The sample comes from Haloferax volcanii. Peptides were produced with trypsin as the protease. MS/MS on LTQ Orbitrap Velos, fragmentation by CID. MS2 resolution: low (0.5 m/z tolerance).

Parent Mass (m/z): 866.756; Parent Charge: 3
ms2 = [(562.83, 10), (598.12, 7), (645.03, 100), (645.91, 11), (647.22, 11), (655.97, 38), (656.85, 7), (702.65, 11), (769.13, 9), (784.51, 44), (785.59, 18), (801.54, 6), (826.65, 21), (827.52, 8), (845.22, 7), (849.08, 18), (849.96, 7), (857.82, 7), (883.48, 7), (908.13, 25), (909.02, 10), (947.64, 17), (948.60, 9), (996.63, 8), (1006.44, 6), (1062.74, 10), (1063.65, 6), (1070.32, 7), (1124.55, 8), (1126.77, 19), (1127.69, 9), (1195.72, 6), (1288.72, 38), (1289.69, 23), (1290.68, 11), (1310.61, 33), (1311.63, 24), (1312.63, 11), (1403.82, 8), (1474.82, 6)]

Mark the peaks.
784.51: y7
947.64: y8 +Y
1062.74: y9 +D
1288.72: y11 +PE
645.03: y11++
1403.82: y12 +D
702.65: y12++
1474.82: y13 +A
883.48: b8
996.63: b9 +L
1124.55: b10 +Q
562.83: b10++
1195.72: b11 +A
1310.61: b12 +D
655.97: b12++
769.13: b14++ +PE
826.65: b15++ +D
908.13: b16++ +Y
1006.44: b18++ +PV
1070.32: b19++ +Q
1126.77: b20++ +I
785.59: y7 M+1
948.60: y8 M+1
1063.65: y9 M+1
1289.69: y11 M+1
1311.63: b12 M+1

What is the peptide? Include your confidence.
IAQHNM(+15.99)GDLQADPEDYPVQISLK - near certain

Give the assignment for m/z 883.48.
The identity of the m/z 883.48 peak is b8: the first 8 residues (IAQHNMGD), charge 1+.

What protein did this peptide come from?
Large ribosomal subunit protein uL16 (rpl10e, A0A558GA80), residues 31 to 53.

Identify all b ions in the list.
b8, b9, b10, b11, b12, b14, b15, b16, b18, b19 and b20.

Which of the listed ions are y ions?
y7, y8, y9, y11, y12 and y13.